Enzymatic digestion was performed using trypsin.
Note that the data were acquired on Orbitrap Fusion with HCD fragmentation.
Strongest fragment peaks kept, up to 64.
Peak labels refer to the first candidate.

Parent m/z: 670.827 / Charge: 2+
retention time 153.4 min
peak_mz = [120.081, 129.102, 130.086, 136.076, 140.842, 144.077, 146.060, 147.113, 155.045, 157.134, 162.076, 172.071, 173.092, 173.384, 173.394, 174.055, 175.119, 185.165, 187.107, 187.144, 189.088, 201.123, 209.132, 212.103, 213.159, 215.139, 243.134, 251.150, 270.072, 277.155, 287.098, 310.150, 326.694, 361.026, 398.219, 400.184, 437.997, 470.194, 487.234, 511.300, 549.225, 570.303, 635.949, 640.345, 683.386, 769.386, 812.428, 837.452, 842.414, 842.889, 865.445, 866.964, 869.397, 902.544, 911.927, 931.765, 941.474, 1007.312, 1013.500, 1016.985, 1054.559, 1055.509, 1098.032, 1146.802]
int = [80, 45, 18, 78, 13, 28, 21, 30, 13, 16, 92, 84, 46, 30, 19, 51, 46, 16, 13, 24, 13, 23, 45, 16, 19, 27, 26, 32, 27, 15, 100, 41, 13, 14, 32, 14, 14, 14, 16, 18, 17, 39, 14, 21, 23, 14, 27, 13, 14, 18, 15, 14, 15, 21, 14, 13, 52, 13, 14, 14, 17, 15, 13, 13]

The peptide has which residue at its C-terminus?
Glycine (G).

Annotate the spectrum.
  173.092 y2 +PG
  310.150 y3 +H
  570.303 y5 +FL
  683.386 y6 +I
  812.428 y7 +E
  941.474 y8 +E
  1054.559 y9 +L
  172.071 b2 +NG
  287.098 b3 +D
  400.184 b4 +L
  155.045 b2-NH3
  270.072 b3-NH3
  1013.500 b9-H2O
  144.077 a2
  398.219 internal FLH
  511.300 internal IFLH
  120.081 imm. F

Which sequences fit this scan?
NGDLEEIFLHPG
Match confidence: firm

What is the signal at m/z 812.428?
Ion y7 is the peak at m/z 812.428: the last 7 residues (EIFLHPG), charge 1+.

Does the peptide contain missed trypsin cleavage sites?
No.

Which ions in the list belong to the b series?
b2, b3 and b4.

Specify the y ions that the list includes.
y2, y3, y5, y6, y7, y8 and y9.